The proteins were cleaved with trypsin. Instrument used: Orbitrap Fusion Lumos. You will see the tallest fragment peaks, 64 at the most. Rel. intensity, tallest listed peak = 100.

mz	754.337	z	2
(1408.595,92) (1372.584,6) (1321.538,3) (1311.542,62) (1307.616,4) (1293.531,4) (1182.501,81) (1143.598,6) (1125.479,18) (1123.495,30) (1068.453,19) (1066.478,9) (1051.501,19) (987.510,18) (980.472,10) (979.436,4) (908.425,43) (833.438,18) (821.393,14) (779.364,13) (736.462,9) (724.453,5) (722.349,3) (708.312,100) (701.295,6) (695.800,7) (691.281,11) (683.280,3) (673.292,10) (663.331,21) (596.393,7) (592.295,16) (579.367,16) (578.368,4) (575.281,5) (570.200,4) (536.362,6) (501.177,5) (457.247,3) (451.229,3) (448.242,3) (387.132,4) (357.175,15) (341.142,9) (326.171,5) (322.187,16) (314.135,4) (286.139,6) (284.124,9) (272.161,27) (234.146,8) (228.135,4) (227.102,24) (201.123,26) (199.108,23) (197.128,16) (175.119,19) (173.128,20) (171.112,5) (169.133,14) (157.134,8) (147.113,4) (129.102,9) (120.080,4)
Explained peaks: immonium F at 120.080 | a2 at 169.133 | int. SL-CO at 173.128 | y1 at 175.119 | b2 at 197.128 | int. PE-CO at 199.108 | int. SL at 201.123 | int. PE at 227.102 | int. PEG at 284.124 | y2 at 322.187 | b3 at 326.171 | int. PEGG at 341.142 | int. PC[+57.0215]E at 387.132 | y3 at 451.229 | int. PEGGC[+57.0215] at 501.177 | y5-NH3 at 691.281 | y12-H2O²⁺ at 695.800 | y5 at 708.312 | y6 at 821.393 | y7 at 908.425 | y8 at 1068.453 | y9 at 1125.479 | y10 at 1182.501 | y11-H2O at 1293.531 | y11 at 1311.542 | y12 at 1408.595
Candidate: VPEGGC[+57.0215]SLPC[+57.0215]EFR (confidence 0.99)
Formula: C63H98N18O21S2; Monoisotopic mass: 1506.6595 Da; Neutral mass: 1506.659 Da; Stretches of unproven order: P9-C10